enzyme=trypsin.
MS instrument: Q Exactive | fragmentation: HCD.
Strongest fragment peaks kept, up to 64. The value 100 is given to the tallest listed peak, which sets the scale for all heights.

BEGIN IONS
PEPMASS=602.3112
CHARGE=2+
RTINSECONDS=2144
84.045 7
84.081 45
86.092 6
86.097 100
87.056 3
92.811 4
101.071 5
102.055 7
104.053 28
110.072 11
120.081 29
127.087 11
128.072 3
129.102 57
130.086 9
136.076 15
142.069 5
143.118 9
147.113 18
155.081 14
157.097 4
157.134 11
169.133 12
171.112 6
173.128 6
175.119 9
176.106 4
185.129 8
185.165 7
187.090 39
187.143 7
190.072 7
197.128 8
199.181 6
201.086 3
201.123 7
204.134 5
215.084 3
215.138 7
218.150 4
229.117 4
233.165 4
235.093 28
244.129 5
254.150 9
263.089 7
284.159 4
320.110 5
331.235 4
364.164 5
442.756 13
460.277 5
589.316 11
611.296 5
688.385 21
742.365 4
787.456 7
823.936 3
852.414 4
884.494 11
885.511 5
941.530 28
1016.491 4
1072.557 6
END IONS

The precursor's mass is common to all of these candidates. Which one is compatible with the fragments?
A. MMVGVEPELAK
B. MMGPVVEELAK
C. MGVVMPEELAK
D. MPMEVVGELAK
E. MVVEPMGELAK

The answer is B. Matched b and y ions stand at 7 for A, 13 for B, 6 for C, 5 for D and 5 for E.

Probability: 99%
Interpreted peaks:
- imm(E-H2O), 84.05
- imm(K-NH3), 84.08
- imm(L/I), 86.10
- imm(E), 102.06
- imm(M), 104.05
- internal GP-CO, 127.09
- y1-H2O, 129.10
- y1-NH3, 130.09
- y1, 147.11
- internal GP, 155.08
- internal LA-CO, 157.13
- internal PV-CO, 169.13
- internal LA, 185.13
- internal PV, 197.13
- y2-NH3, 201.12
- y2, 218.15
- internal VE, 229.12
- a2, 235.09
- internal GPV, 254.15
- b2, 263.09
- b3, 320.11
- y3, 331.24
- y8 2+, 442.76
- y4, 460.28
- y5, 589.32
- y6, 688.39
- y7, 787.46
- y8, 884.49
- y9, 941.53
- y10, 1072.56